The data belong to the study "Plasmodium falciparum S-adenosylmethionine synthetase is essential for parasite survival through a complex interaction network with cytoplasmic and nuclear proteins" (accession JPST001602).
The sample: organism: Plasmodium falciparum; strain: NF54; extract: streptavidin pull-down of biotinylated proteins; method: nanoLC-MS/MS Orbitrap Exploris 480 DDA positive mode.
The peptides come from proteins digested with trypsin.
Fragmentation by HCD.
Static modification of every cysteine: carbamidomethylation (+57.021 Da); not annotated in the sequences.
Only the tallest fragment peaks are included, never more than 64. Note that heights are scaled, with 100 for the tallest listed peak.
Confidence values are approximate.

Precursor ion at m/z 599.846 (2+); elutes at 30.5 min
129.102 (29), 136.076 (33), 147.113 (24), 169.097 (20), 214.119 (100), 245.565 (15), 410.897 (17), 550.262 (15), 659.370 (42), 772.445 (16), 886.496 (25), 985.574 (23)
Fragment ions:
147.113	y1
659.370	y6
772.445	y7
886.496	y8
985.574	y9
214.119	b2
129.102	y1-H2O
Call: VNVNIGNIDLK
Conf.: 99%
Next best: none close
Elemental formula: C52H91N15O17
Share of listed intensity explained: 72%
Precursor neutral mass: 1197.677 Da